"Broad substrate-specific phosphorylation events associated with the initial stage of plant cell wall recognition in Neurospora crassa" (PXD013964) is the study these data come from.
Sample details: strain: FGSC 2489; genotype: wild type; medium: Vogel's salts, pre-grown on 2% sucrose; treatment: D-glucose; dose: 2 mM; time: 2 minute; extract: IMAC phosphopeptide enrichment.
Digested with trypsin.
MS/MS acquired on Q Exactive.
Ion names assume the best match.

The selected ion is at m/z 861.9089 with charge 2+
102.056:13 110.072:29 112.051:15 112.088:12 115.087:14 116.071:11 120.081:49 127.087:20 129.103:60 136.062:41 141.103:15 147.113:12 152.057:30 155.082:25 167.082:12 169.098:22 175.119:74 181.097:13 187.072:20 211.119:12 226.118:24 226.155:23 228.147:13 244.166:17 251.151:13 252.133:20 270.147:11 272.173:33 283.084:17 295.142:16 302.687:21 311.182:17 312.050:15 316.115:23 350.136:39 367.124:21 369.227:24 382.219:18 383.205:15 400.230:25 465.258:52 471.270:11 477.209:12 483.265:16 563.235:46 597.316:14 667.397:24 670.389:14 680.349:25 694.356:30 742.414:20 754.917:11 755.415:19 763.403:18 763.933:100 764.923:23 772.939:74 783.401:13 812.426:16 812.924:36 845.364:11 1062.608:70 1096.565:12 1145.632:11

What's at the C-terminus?
R = arginine.

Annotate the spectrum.
175.119 y1 +R
400.230 y3 +PQ
471.270 y4 +A
667.397 y6 +PV
1062.608 y10
228.147 b2 +AR
383.205 y3-NH3
1145.632 y11-H3PO4
211.119 b2-NH3
311.182 b3-H3PO4
382.219 b4-H3PO4
563.235 b5-H3PO4
845.364 b8-H3PO4
812.924 p-H3PO4 2+
112.088 R-NH3 immonium

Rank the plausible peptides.
ART(ph)AT(ph)PNALPVAPQR
Confidence: secure

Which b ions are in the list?
b2.